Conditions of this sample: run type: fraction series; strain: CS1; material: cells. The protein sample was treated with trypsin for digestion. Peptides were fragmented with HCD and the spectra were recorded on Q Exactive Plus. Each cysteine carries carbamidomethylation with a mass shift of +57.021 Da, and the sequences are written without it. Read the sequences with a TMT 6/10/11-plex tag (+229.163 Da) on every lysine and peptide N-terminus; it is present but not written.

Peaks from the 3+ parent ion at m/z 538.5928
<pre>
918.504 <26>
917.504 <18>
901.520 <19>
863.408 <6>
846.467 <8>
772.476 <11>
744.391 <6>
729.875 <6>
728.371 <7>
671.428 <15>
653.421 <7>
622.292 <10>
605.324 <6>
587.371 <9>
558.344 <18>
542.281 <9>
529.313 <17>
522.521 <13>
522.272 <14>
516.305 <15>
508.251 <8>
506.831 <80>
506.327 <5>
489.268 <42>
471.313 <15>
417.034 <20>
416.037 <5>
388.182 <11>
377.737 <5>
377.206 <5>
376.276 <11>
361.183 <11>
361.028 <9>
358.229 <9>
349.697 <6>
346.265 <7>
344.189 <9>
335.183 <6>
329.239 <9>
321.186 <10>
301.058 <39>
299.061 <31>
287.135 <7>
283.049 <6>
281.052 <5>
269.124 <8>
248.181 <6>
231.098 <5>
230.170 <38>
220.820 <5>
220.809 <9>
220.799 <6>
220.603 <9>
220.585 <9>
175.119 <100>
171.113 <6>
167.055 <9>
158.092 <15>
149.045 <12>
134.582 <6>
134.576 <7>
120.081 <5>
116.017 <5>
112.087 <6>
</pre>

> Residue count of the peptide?
Residue count: 12.

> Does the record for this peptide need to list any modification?
Yes, this peptide carries oxidation on M7.

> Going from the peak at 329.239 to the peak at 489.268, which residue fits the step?
Difference 160.029, in line with cysteine (C) with carbamidomethylation (residue mass 160.031).

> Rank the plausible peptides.
VCPTGTM[+15.9949]NFGER (confidence 0.99)

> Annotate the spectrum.
Imm-R-NH3 (112.087) | Imm-F (120.081) | y1-NH3 (158.092) | y1 (175.119) | tag ion (230.170) | y2-NH3 (287.135) | b1 (329.239) | y3 (361.183) | b2 (489.268) | y4 (508.251) | y5 (622.292) | b5 (744.391)
Likely interfering peptide: GAISITER [z=2] - b2 (358.229) | b3 (471.313) | b4 (558.344) | y5 (605.324) | b5 (671.428) | b6 (772.476) | b7 (901.520)